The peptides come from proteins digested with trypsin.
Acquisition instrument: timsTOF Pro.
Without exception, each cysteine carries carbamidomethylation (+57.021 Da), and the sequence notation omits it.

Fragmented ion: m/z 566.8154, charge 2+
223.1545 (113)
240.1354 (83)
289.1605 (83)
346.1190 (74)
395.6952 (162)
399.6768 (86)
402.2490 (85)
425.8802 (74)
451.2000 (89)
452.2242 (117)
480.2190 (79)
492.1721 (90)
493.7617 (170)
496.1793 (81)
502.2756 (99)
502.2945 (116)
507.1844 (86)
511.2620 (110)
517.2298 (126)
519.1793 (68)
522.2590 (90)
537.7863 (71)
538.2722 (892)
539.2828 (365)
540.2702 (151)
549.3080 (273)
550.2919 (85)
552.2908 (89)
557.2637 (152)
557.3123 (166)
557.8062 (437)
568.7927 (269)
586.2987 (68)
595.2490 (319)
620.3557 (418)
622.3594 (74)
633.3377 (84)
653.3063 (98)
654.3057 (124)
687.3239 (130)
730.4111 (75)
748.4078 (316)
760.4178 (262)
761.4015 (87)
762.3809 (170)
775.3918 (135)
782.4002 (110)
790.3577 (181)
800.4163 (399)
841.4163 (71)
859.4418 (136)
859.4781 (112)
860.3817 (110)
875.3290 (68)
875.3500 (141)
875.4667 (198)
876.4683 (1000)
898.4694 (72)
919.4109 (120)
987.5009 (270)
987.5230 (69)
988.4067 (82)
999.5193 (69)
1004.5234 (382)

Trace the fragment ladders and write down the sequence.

The precursor m/z of 566.8154 at charge 2+ translates to a neutral mass of 1131.616 Da.

y series, C-terminal residue first, counted from water plus a proton (19.018):
y2 289.1605: +270.1427 = a gap that could be N + R
y3 402.2490: +113.0885 = L/I
y4 549.3080: +147.0590 = F
y5 620.3557: +71.0477 = A
y6 748.4078: +128.0521 = Q
y7 876.4683: +128.0605 = Q
y8 1004.5234: +128.0551 = Q
From the last y ion up to MH+: 128.10 = K

Sequence with mass gaps: KQQQAFL<270.1427>. L = Leu or Ile.

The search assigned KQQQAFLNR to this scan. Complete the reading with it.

Gap 270.1427 -> NR (270.144)
Total: 1131.615 Da calculated, 1131.616 Da from the precursor.

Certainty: 99%
Peak labels: 240.1354 (b2-NH3+); 289.1605 (y2+); 402.2490 (y3+); 549.3080 (y4+); 557.8062 (precursor-H2O++); 620.3557 (y5+); 748.4078 (y6+); 859.4418 (y7-NH3+); 876.4683 (y7+); 987.5009 (y8-NH3+); 1004.5234 (y8+)